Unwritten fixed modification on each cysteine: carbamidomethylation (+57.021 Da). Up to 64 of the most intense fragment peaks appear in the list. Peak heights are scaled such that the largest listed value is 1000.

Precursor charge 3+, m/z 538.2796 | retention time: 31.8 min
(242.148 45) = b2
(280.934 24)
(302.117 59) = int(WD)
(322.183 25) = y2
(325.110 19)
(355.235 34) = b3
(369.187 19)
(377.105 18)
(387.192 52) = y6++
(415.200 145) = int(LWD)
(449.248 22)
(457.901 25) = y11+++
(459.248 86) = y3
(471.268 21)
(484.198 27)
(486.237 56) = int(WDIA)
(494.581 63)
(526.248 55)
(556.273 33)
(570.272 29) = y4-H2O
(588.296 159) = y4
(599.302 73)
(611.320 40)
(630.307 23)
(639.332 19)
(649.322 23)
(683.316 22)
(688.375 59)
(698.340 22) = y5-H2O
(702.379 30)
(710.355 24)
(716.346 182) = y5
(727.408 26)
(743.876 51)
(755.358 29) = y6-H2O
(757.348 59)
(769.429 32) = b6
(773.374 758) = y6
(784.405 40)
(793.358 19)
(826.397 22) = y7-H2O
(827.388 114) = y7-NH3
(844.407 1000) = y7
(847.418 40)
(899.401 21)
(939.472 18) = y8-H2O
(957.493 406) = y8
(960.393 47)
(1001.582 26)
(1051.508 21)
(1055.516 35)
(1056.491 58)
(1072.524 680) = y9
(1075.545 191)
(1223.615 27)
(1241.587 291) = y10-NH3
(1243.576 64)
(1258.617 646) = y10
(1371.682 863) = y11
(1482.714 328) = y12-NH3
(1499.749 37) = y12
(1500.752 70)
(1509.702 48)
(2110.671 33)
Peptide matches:
- LQLWDIAGQEHFR, confident
Modifications: none
Elemental formula: C74H109N21O20
Monoisotopic mass: 1611.8158 Da
Mass error: +0.7 ppm
Matched intensity: 80%
Bonds covered: 11 of 12
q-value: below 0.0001
Neutral mass: 1611.817 Da

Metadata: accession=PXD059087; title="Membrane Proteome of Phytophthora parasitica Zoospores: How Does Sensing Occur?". Origin (species): Phytophthora nicotianae. Conditions of this sample: material: zoospore flagella membrane fraction; time: zoospore stage; medium: V8 liquid medium, then 2% water agar for 7 days, zoospores released in water; extract: membrane-enriched (Mem-PER), SDS-PAGE gel band in-gel tryptic digest. Protease: trypsin. What were the spectra measured on? timsTOF Pro.